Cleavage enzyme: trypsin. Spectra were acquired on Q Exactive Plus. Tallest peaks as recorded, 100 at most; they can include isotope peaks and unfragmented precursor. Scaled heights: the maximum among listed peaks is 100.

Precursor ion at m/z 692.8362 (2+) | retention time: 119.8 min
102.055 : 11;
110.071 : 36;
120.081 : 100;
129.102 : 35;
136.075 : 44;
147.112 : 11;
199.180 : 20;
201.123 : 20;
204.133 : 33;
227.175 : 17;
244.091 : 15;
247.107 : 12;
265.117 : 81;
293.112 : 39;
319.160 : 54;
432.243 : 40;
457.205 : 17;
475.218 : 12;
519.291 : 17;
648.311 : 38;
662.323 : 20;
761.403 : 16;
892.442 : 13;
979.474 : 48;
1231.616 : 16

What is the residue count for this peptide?
12 residues long.

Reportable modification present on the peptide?
Yes, record deamidation on N10.

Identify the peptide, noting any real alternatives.
EYLSMLTDIN[Deamidated]GK (0.99)

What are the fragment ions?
[(265.12, "a2"), (319.16, "y3"), (979.47, "y9"), (136.08, "immonium Y"), (432.24, "y4"), (293.11, "b2"), (648.31, "y6"), (129.10, "y1-18"), (204.13, "y2"), (201.12, "internal LS"), (761.40, "y7"), (892.44, "y8"), (475.22, "b4-18"), (102.06, "a1"), (147.11, "y1")]

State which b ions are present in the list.
b2.

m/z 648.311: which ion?
m/z 648.311 is identified as y6, representing the last 6 residues (TDINGK), charge 1+.